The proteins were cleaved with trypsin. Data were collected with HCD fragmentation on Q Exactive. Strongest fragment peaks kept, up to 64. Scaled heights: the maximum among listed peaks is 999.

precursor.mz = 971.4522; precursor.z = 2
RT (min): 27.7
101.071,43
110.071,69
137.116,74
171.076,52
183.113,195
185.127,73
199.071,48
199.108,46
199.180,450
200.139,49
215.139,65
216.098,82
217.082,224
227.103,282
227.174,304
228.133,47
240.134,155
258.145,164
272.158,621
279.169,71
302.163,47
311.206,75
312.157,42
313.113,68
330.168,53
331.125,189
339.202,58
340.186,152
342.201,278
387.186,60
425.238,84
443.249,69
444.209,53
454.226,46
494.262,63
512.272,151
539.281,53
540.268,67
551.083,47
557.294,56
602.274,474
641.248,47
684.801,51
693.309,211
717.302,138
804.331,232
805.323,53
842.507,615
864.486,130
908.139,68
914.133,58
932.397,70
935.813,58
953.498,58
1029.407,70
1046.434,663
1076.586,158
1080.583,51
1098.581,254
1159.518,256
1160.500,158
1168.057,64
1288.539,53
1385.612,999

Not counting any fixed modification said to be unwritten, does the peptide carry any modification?
Yes. To report: a heavy SILAC label on R17.

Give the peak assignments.
y1	185.127
y2	272.158
y3	387.186
y5	602.274
y6	717.302
y7	804.331
y8	932.397
y9	1046.434
y10	1159.518
y12	1385.612
y12++	693.309
b2	227.174
b3	342.201
b4	443.249
b5	557.294
y9-NH3	1029.407
y12-NH3++	684.801
b4-H2O	425.238
b5-H2O	539.281
b5-NH3	540.268
a2	199.180
internal-DT-H2O	199.071
internal-PE-CO	199.108
internal-IN-CO	200.139
internal-TN	216.098
internal-DT	217.082
internal-PE	227.103
internal-IN	228.133
internal-LDT-H2O	312.157
internal-DTN-H2O	313.113
internal-LDT	330.168
internal-DTN	331.125
internal-PEI	340.186
internal-LDTN	444.209
internal-NPEI	454.226
Q immonium	101.071

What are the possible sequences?
LLDTNPEINQSDSQDSR(+10) (prob. 99%)

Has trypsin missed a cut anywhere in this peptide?
No, none.

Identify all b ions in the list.
b2, b3, b4 and b5.

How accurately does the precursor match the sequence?
The computed m/z is 971.4548; the error is therefore -2.7 ppm.

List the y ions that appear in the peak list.
y1, y2, y3, y5, y6, y7, y8, y9, y10 and y12.